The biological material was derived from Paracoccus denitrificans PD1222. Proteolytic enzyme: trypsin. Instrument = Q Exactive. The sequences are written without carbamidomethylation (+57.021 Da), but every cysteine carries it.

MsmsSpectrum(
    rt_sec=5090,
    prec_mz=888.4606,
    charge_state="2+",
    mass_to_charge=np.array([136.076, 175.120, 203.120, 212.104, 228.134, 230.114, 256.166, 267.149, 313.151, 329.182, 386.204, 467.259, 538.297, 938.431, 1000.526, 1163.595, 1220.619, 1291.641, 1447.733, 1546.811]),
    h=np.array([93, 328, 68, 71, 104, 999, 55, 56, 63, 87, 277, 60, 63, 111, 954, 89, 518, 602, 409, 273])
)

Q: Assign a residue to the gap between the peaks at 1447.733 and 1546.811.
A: The gap equals 99.078 and corresponds to valine (V), which has a residue mass of 99.068.

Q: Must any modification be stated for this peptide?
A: No modifications to list.

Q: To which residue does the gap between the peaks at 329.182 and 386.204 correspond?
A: For a gap of 57.022, the match is glycine (G), with residue mass 57.021.

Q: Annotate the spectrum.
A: y1 +R 175.120, y8 1000.526, y9 +Y 1163.595, y10 +G 1220.619, y11 +A 1291.641, y13 +GV 1447.733, y14 +V 1546.811, b2 +TQ 230.114, b3 +V 329.182, b4 +G 386.204, b2-H2O 212.104, b5-H2O 467.259, b6-H2O 538.297, int(QV) 228.134, int(VGV) 256.166, imm Y 136.076

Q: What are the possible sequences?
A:
* TQVGVAGYPMQQILDR | 99%

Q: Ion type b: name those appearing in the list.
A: b2, b3 and b4.

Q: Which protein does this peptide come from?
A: Transcriptional regulator, TetR family (Pden_0164, A1AYD7), residues 129 to 144.

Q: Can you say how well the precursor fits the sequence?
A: Theoretical m/z 888.4591; mass error +1.7 ppm.

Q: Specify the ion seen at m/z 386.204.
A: Ion: b4. m/z: 386.204. Corresponds to the first 4 residues (TQVG), charge 1+.